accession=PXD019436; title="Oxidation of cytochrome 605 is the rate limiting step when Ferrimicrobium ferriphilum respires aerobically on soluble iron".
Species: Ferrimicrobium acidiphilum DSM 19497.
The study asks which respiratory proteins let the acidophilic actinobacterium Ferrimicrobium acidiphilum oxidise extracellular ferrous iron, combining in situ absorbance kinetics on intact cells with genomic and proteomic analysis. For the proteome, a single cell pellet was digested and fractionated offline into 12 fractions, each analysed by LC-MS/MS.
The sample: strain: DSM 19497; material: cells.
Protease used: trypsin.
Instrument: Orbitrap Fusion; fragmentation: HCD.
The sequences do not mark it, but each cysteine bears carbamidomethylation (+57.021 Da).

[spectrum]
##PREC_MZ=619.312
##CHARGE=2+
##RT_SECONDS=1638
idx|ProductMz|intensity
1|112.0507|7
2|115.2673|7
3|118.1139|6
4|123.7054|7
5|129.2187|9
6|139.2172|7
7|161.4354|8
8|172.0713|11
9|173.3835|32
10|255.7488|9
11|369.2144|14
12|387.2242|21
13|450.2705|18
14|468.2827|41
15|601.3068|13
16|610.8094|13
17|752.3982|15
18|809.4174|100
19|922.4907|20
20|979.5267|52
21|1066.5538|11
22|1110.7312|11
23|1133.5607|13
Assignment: NGSGLGETFTVR
How sure: 90%
Mods: none
Elemental formula: C52H84N16O19
Monoisotopic mass: 1236.6099 Da
Bonds covered: 5 of 11
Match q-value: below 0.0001
Taxon: Ferrimicrobium acidiphilum
Precursor neutral mass: 1236.609 Da
Marked peaks:
172.0713,b2
610.8094,prec-NH3^2
752.3982,y6
809.4174,y7
922.4907,y8
979.5267,y9
1066.5538,y10